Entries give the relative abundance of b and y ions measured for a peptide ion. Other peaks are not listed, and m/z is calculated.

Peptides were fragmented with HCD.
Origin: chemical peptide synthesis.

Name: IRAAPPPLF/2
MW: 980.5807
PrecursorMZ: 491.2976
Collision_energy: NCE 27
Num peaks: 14
166.09 162 y1
206.64 7 b4++
255.16 529 b5++
279.17 9 y2
303.69 999 b6++
352.22 276 b7++
376.22 27 y3
408.76 66 b8++
412.27 141 b4
473.28 39 y4
509.32 175 b5
570.33 53 y5
606.37 36 b6
816.51 233 b8

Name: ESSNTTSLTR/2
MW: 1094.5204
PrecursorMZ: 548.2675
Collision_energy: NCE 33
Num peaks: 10
175.12 243 y1
217.08 102 b2
276.17 324 y2
389.25 286 y3
476.28 882 y4
577.33 999 y5
678.38 739 y6
792.42 385 y7
879.45 595 y8
966.49 124 y9

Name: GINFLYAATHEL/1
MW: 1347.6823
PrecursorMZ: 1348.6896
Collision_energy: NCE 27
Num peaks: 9
398.20 803 y3
432.22 343 b4
499.25 847 y4
570.29 999 y5
641.33 786 y6
804.39 526 y7
850.45 320 b8
951.49 353 b9
1217.59 434 b11

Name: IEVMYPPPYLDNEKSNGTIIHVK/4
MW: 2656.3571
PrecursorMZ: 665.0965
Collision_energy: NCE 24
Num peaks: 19
147.11 207 y1
243.13 485 b2
246.18 64 y2
342.20 222 b3
383.24 80 y3
473.24 145 b4
609.99 84 y16+++
636.31 424 b5
642.34 385 y17+++
670.37 108 y12++
674.69 999 y18+++
727.88 182 y13++
729.05 149 y19+++
733.36 145 b6
784.43 360 y14++
865.96 272 y15++
914.48 624 y16++
963.01 526 y17++
1011.54 239 y18++